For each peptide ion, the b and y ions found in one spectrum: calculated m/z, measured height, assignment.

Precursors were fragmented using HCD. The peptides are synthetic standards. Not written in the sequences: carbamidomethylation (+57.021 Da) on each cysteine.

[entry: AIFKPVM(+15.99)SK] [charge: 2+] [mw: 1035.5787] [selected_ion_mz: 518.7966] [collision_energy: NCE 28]
[147.113,4] <y1> / [185.128,29] <b2> / [234.145,8] <y2> / [289.154,1] <y5++> / [332.197,7] <b3> /
[353.202,6] <y6++> / [381.180,6] <y3> / [402.228,1] <b7++> / [426.736,38] <y7++> / [460.292,1] <b4> /
[480.249,2] <y4> / [483.278,10] <y8++> / [557.345,1] <b5> / [577.301,100] <y5> / [656.413,2] <b6> /
[705.396,22] <y6> / [803.448,2] <b7> / [852.465,39] <y7> / [890.480,1] <b8> / [965.549,1] <y8>
$$$$

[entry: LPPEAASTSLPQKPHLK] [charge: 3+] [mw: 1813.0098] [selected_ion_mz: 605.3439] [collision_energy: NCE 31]
[147.113,4] <y1> / [211.144,27] <b2> / [260.197,4] <y2> / [397.256,3] <y3> / [424.261,34] <y7++> /
[480.803,2] <y8++> / [494.309,27] <y4> / [574.843,2] <y10++> / [618.359,3] <y11++> / [622.404,6] <y5> /
[653.878,2] <y12++> / [689.396,11] <y13++> / [750.462,4] <y6> / [753.917,8] <y14++> / [777.917,4] <b15++> /
[802.444,100] <y15++> / [847.515,64] <y7> / [850.970,9] <y16++> / [854.425,8] <b9> / [960.599,6] <y8> /
[967.509,2] <b10> / [1047.631,6] <y9> / [1148.679,6] <y10> / [1235.711,8] <y11> / [1306.748,3] <y12> /
[1377.785,3] <y13>
$$$$

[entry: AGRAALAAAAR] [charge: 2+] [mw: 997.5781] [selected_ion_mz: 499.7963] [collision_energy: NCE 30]
[129.066,10] <b2> / [175.119,100] <y1> / [246.156,4] <y2> / [285.167,39] <b3> / [306.185,4] <b7++> /
[341.703,23] <b8++> / [356.204,4] <b4> / [377.222,15] <b9++> / [388.230,21] <y4> / [459.267,42] <y5> /
[540.325,11] <b6> / [572.352,47] <y6> / [611.362,21] <b7> / [643.389,45] <y7> / [682.399,45] <b8> /
[714.426,94] <y8> / [753.437,57] <b9> / [824.474,67] <b10>
$$$$

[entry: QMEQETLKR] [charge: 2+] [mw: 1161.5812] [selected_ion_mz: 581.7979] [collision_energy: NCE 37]
[175.119,100] <y1> / [303.214,17] <y2> / [416.298,26] <y3> / [517.346,43] <y4> / [646.388,52] <y5> /
[774.447,45] <y6> / [903.489,74] <y7> / [1034.530,16] <y8>
$$$$

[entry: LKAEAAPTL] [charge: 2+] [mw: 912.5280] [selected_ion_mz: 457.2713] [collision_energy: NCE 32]
[132.102,67] <y1> / [233.150,41] <y2> / [242.186,18] <b2> / [313.223,6] <b3> / [330.202,72] <y3> /
[391.724,7] <b8++> / [401.239,12] <y4> / [442.266,7] <b4> / [513.303,16] <b5> / [584.340,100] <b6> /
[681.393,6] <b7> / [782.441,20] <b8> / [800.451,4] <y8>
$$$$

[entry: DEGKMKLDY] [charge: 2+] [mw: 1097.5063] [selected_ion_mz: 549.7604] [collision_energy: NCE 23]
[182.081,20] <y1> / [245.077,25] <b2> / [297.108,24] <y2> / [302.098,4] <b3> / [401.710,5] <b7++> /
[410.192,5] <y3> / [427.726,66] <y7++> / [430.193,6] <b4> / [459.223,100] <b8++> / [492.247,58] <y8++> /
[538.287,7] <y4> / [561.234,6] <b5> / [669.328,27] <y5> / [689.329,9] <b6> / [797.423,3] <y6> /
[802.413,20] <b7> / [854.444,39] <y7> / [917.440,14] <b8>
$$$$

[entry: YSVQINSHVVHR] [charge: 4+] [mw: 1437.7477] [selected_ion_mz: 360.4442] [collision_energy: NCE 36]
[156.593,2] <y2++> / [175.119,95] <y1> / [206.127,1] <y3++> / [251.103,28] <b2> / [255.661,1] <y4++> /
[312.178,41] <y2> / [324.190,22] <y5++> / [350.171,3] <b3> / [367.706,12] <y6++> / [411.246,91] <y3> /
[424.728,6] <y7++> / [478.230,3] <b4> / [481.270,2] <y8++> / [510.315,100] <y4> / [647.374,22] <y5> /
[734.406,14] <y6> / [848.449,15] <y7> / [961.533,1] <y8>
$$$$

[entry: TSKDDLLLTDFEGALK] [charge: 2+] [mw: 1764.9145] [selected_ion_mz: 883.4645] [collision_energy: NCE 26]
[147.113,12] <y1> / [260.197,12] <y2> / [317.182,8] <b3> / [331.234,1] <y3> / [388.255,16] <y4> /
[432.209,22] <b4> / [517.298,7] <y5> / [547.236,26] <b5> / [660.320,37] <b6> / [664.366,24] <y6> /
[753.870,5] <b14++> / [773.404,59] <b7> / [779.393,27] <y7> / [789.425,60] <y14++> / [810.412,2] <b15++> /
[832.941,14] <y15++> / [880.441,86] <y8> / [886.488,45] <b8> / [987.536,13] <b9> / [993.525,100] <y9> /
[1102.563,11] <b10> / [1106.609,63] <y10> / [1219.693,18] <y11> / [1249.631,2] <b11> / [1334.720,16] <y12> /
[1378.674,6] <b12> / [1449.747,25] <y13> / [1506.732,7] <b14>
$$$$

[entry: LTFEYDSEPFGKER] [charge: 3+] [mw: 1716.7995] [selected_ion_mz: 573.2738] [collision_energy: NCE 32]
[175.119,10] <y1> / [215.139,33] <b2> / [304.162,7] <y2> / [318.677,1] <y5++> / [362.207,1] <b3> /
[367.203,33] <y6++> / [431.725,2] <y7++> / [432.257,3] <y3> / [475.241,17] <y8++> / [489.278,18] <y4> /
[491.250,2] <b4> / [532.754,20] <y9++> / [614.286,67] <y10++> / [636.346,11] <y5> / [654.313,1] <b5> /
[678.807,37] <y11++> / [733.399,100] <y6> / [752.341,49] <y12++> / [769.340,1] <b6> / [802.865,19] <y13++> /
[862.442,10] <y7> / [949.474,24] <y8> / [1064.501,22] <y9> / [1227.564,20] <y10> / [1229.536,2] <b10> /
[1356.607,5] <y11>
$$$$